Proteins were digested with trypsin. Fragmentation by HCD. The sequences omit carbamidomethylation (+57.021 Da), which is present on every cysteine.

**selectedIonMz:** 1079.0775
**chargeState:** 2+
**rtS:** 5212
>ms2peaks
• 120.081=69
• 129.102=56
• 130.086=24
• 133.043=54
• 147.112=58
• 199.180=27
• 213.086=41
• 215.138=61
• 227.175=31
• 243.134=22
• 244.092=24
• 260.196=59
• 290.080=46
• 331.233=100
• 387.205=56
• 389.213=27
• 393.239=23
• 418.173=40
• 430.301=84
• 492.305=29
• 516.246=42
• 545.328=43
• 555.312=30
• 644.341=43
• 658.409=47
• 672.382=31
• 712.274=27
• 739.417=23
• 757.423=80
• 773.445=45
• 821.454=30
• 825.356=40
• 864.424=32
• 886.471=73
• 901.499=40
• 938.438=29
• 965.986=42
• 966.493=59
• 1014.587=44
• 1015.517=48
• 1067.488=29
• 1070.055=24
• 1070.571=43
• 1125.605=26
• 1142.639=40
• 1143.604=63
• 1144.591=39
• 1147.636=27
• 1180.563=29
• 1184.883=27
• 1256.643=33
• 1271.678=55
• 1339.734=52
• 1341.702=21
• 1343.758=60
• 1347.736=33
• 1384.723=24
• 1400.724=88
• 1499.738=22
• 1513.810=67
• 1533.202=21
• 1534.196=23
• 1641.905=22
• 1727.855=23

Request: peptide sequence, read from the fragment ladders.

Neutral mass 2156.140 Da (precursor m/z 1079.0775, 2+).

Here is the y series, read from the C-terminus and starting from water plus a proton (19.018):
y1 147.112: +128.094 = K
y2 260.196: +113.084 = L/I
y3 331.233: +71.037 = A
y4 430.301: +99.068 = V
y5 545.328: +115.027 = D
y6 658.409: +113.081 = L/I
y7 773.445: +115.036 = D
y8 901.499: +128.054 = Q
y9 1014.587: +113.088 = L/I
y10 1142.639: +128.052 = Q
y11 1271.678: +129.039 = E
y12 1400.724: +129.046 = E
y13 1513.810: +113.086 = L/I
y14 1641.905: +128.095 = K
From the last y ion to the whole peptide (MH+): 515.24 = an open gap

b ions read from the N-terminal end; the starting point is a proton (1.007):
b2 227.175: +226.168 = a mass that would fit L/I + L/I
b3 387.205: +160.030 = C(+57.02)
b4 516.246: +129.041 = E
b5 644.341: +128.095 = K
b6 757.423: +113.082 = L/I
b7 886.471: +129.048 = E
b8 1015.517: +129.046 = E
b10 1256.643: +241.126 = possibly L/I + Q (order not shown)
b12 1499.738: +243.095 = possibly D + Q, or E + N, or G + W (order not shown)
b14 1727.855: +228.117 = possibly D + L/I, or E + V (order not shown)

Together the steps give [226.168]CEKLEEQLQDLDVALK, with each open stretch written as its mass. L stands for leucine or isoleucine, which have the same mass.

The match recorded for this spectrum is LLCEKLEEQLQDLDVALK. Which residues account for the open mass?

- LL: calculated 226.168, observed 226.168
Peptide mass: 2156.140 Da (calculated).

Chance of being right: 0.99
Interpreted peaks:
129.102	y1-H2O
130.086	y1-NH3
133.043	imm(C(cam))
147.112	y1
199.180	a2
215.138	LE-CO internal
227.175	b2
243.134	LE internal
244.092	QD internal
260.196	y2
290.080	CE internal
331.233	y3
387.205	b3
418.173	CEK internal
430.301	y4
516.246	b4
545.328	y5
644.341	b5
658.409	y6
739.417	b6-H2O
757.423	b6
773.445	y7
821.454	y14(2+)
864.424	b14(2+)
886.471	b7
901.499	y8
965.986	y16(2+)
966.493	y16(2+) isotope
1014.587	y9
1015.517	b8
1070.055	parent-H2O(2+)
1070.571	parent-NH3(2+)
1125.605	y10-NH3
1142.639	y10
1256.643	b10
1271.678	y11
1384.723	b11
1400.724	y12
1499.738	b12
1513.810	y13
1641.905	y14
1727.855	b14